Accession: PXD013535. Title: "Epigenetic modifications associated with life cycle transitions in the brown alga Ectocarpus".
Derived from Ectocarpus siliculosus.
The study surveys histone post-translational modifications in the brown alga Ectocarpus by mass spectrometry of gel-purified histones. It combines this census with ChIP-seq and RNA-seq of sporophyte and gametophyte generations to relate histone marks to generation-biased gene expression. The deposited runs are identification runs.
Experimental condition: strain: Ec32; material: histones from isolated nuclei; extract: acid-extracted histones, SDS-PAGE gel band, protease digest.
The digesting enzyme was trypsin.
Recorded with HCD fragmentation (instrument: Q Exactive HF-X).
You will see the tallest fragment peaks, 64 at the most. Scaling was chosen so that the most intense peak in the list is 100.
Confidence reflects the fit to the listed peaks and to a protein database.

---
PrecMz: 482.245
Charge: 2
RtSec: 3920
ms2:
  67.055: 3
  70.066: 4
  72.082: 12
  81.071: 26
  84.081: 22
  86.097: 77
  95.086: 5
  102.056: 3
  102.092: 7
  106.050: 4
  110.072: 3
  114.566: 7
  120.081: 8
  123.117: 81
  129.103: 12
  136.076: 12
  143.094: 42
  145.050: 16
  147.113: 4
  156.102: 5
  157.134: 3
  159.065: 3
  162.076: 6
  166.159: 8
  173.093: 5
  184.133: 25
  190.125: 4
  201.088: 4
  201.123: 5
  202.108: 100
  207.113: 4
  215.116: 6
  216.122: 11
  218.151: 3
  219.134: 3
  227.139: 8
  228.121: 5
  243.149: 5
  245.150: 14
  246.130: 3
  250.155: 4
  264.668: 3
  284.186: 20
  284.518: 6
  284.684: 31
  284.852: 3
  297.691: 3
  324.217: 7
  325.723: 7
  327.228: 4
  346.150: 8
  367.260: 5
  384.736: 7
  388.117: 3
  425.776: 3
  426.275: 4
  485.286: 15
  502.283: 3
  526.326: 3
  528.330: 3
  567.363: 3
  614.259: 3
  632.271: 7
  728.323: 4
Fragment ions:
- y(1), 106.05
- y(2), 219.13
- b(5), 632.27
- y(2)-H2O, 201.12
- b(3)-NH3, 388.12
- b(5)-H2O, 614.26
- b(6)-NH3, 728.32
- Imm-L/I, 86.10
- Imm-E, 102.06
Match: QM(+15.99)EINLLS (prob. 90%)
PTMs: oxidation on M2
Monoisotopic mass: 962.4743 Da
Matched intensity: 15%
Cleavages seen: 3 of 7
Source protein: ATP synthase subunit delta, chloroplastic (atpD, D1J796)
Position in protein: 198-205
Residues whose order the peaks leave open: Q1-N5